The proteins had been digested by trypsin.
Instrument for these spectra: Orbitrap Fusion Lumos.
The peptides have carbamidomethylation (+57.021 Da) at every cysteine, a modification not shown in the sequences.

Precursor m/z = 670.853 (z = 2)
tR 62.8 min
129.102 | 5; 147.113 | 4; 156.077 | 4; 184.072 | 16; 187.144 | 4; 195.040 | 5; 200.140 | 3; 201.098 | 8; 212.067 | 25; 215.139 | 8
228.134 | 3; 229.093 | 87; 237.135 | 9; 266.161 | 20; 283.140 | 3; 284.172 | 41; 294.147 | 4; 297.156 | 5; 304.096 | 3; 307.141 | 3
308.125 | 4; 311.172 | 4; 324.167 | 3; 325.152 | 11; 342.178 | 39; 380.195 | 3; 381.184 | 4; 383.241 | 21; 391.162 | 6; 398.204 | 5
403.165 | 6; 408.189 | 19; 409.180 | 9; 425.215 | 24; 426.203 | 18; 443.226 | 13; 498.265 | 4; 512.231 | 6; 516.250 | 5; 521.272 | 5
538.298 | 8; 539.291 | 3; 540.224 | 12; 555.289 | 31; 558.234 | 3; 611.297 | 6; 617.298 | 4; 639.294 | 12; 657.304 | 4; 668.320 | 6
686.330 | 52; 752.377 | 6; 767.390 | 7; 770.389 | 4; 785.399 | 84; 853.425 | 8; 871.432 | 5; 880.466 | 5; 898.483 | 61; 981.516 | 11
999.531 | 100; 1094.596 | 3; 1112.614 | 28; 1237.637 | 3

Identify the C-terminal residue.
Residue: lysine (K).

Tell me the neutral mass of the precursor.
1339.691 Da, the result of (m/z minus 1.00728) times 2.

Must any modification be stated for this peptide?
No, none.

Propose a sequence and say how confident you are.
1. NNLTIVMGDVHK, 0.99

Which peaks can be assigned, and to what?
129.102: y1-H2O+ | 147.113: y1+ | 187.144: int. LT-CO | 200.140: int. NL-CO | 201.098: a2+ | 212.067: b2-NH3+ | 215.139: int. LT | 228.134: int. NL | 229.093: b2+ | 237.135: int. VH | 266.161: y2-H2O+ | 284.172: y2+ | 304.096: int. MGD | 324.167: b3-H2O+ | 325.152: b3-NH3+ | 342.178: b3+ | 383.241: y3+ | 403.165: int. VMGD | 425.215: b4-H2O+ | 426.203: b4-NH3+ | 443.226: b4+ | 498.265: y4+ | 538.298: b5-H2O+ | 555.289: y5+ | 668.320: y6-H2O+ | 686.330: y6+ | 767.390: y7-H2O+ | 785.399: y7+ | 880.466: y8-H2O+ | 898.483: y8+ | 981.516: y9-H2O+ | 999.531: y9+ | 1094.596: y10-H2O+ | 1112.614: y10+

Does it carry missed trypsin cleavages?
No, none.

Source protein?
MICOS complex subunit MIC60 (g.31312, A0A1B6F4T9, Cuerna arida), residues 194 to 205 (other genes whose proteins hold it: 1).

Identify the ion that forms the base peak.
m/z 999.531 represents y9+, namely the last 9 residues (TIVMGDVHK), charge 1+.